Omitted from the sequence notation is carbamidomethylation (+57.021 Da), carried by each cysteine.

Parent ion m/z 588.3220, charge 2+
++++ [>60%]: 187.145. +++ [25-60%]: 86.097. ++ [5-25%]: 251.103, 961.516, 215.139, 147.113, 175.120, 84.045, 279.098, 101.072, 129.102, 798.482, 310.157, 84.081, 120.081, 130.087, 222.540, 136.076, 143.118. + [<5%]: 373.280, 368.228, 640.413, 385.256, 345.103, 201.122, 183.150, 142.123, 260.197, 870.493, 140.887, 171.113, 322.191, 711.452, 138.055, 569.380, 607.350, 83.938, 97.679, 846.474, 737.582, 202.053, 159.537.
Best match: DYVSAAALPIR
Estimated probability: 0.99
Also possible: none
Chemical formula: C53H86N14O16; Theoretical neutral mass: 1174.6346 Da; Precursor error: -4.4 ppm; Protein match: Proteasome inhibitor PI31 subunit (SMACR_12851, A0A8S8ZTG3); Taxon: Sordaria macrospora; Stretches of unproven order: D1-Y2, A7-L8, P9-I10
Peak annotations:
Imm-L/I: 86.097
Imm-Y: 136.076
y1+: 175.120
a2+: 251.103
b2+: 279.098
y3-NH3+: 368.228
y3+: 385.256
y5+: 569.380
y6+: 640.413
y7+: 711.452
y8+: 798.482

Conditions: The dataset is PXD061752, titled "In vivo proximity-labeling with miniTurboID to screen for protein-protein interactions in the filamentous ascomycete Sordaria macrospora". Source organism: Sordaria macrospora. Conditions of this sample: material: mycelium, biotin affinity-enriched proteins; medium: Biomalt maize medium. Digestion of the proteins employed trypsin. Measured on Q Exactive HF. Processing: isotope clusters collapsed and converted to charge 1; other peaks left as measured.